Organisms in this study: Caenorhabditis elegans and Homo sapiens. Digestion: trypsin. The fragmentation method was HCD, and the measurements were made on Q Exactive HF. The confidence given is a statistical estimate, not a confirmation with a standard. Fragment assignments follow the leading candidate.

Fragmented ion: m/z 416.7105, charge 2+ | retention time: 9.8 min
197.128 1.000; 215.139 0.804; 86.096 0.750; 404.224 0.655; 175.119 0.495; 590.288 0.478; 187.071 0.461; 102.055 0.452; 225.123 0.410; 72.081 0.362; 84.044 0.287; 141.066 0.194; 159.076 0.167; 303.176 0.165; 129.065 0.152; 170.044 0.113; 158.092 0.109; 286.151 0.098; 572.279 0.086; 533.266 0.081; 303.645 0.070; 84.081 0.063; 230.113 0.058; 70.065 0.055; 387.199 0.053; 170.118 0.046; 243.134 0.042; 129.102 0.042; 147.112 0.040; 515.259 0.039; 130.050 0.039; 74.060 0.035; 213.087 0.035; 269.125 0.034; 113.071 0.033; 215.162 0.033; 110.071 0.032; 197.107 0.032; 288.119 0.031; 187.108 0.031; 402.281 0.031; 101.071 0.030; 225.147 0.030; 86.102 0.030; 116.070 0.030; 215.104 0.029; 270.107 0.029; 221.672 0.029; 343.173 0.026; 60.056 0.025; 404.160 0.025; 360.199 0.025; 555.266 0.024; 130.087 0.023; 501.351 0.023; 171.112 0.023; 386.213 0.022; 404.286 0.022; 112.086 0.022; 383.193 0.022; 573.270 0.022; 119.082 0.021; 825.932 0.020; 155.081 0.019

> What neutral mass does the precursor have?
Multiplying (m/z − 1.00728) by 2 gives a neutral mass of 831.406 Da.

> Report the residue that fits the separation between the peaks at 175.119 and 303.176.
The interval measures 128.057 and matches glutamine (Q), residue mass 128.059.

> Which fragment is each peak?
[(175.119, "y1"), (303.176, "y2"), (404.224, "y3"), (533.266, "y4"), (590.288, "y5"), (243.134, "b2"), (158.092, "y1-NH3"), (286.151, "y2-NH3"), (386.213, "y3-H2O"), (387.199, "y3-NH3"), (515.259, "y4-H2O"), (572.279, "y5-H2O"), (225.123, "b2-H2O"), (102.055, "a1"), (215.139, "a2"), (159.076, "internal-GE-CO"), (171.112, "internal-LG"), (187.071, "internal-GE"), (230.113, "internal-TQ"), (270.107, "internal-GET-H2O"), (288.119, "internal-GET"), (74.060, "imm. T"), (84.044, "imm. E-H2O"), (86.096, "imm. L/I"), (101.071, "imm. Q"), (112.086, "imm. R-NH3")]

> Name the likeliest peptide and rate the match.
ELGETQR
Confidence: very high, 99%
Lower-ranked matches: none close

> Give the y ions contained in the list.
y1, y2, y3, y4 and y5.